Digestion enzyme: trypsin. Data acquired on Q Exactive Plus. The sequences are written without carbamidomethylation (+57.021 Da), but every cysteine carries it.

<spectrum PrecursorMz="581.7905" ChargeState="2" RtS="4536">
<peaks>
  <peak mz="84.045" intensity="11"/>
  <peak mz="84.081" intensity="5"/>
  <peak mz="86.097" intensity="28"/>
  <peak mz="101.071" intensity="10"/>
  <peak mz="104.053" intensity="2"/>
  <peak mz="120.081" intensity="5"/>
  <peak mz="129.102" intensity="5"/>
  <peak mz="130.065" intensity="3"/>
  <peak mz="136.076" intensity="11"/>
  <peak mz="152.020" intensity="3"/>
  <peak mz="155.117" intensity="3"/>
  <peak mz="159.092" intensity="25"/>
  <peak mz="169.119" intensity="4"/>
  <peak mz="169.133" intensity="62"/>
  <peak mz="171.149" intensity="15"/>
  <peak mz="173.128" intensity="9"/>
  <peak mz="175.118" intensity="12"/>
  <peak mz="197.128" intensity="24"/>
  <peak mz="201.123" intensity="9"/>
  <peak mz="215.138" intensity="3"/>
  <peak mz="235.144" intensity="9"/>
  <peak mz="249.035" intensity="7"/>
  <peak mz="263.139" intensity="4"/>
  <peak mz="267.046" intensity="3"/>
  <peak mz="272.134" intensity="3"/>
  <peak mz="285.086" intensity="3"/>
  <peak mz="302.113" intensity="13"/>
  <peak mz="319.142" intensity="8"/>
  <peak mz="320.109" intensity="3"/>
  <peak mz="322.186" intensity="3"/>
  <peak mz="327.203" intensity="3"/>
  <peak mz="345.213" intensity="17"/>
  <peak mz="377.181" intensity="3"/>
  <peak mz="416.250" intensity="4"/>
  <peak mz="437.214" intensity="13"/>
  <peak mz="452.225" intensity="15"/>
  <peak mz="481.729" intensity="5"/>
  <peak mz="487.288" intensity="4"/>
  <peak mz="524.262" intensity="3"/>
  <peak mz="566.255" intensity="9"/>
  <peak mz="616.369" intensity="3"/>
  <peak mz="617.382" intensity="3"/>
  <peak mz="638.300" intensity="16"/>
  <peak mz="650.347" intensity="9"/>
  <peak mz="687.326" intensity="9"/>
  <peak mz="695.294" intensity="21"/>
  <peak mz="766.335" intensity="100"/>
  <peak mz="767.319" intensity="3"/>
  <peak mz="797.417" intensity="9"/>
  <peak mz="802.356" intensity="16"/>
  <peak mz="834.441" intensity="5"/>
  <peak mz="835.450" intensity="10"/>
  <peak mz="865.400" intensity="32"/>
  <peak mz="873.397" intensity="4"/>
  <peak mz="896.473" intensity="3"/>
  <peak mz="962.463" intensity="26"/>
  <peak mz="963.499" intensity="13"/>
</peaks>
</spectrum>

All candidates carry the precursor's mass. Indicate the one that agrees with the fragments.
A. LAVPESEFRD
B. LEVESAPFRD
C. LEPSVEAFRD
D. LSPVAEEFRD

Option D.

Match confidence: confident
Interpreted peaks: imm(E-H2O) at 84.045; imm(L/I) at 86.097; imm(F) at 120.081; a2 at 173.128; b2 at 201.123; y2-H2O at 272.134; y3 at 437.214; y8++ at 481.729; y4 at 566.255; y5 at 695.294; y6 at 766.335; y7 at 865.400; y8 at 962.463